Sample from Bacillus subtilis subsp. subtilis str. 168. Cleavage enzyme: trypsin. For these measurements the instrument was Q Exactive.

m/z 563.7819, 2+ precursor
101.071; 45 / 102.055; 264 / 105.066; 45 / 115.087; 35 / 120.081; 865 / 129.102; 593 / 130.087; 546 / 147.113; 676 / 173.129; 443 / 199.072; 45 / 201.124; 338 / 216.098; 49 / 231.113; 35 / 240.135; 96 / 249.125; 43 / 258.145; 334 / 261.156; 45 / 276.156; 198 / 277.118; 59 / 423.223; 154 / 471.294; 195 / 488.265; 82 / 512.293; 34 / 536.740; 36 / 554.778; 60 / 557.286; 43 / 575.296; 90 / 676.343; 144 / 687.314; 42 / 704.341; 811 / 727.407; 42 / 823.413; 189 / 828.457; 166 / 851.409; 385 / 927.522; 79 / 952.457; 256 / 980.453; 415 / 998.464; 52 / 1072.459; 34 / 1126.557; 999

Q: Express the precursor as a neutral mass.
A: M = (m/z − 1.00728) × 2 = 1125.549 Da.

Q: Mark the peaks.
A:
mz,ion
1126.557,p
120.081,Imm-F
704.341,b6
147.113,y1
129.102,y1-H2O
130.087,y1-NH3
173.129,SL-CO internal
980.453,b8
851.409,b7
201.124,SL internal
258.145,y2-H2O
102.055,Imm-E
952.457,a8
276.156,y2
823.413,a7
423.223,y3
676.343,a6
575.296,b5
488.265,b4
554.778,p-H2O^2+
277.118,EF internal
249.125,EF-CO internal
557.286,b5-H2O
687.314,b6-NH3

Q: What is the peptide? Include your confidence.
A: RMSLSEFEK, very strong, 99%

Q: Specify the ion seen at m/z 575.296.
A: The identity of the m/z 575.296 peak is b5: the first 5 residues (RMSLS), charge 1+.

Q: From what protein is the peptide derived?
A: DNA topoisomerase 4 subunit A (parC, Q45066), residues 717 to 725.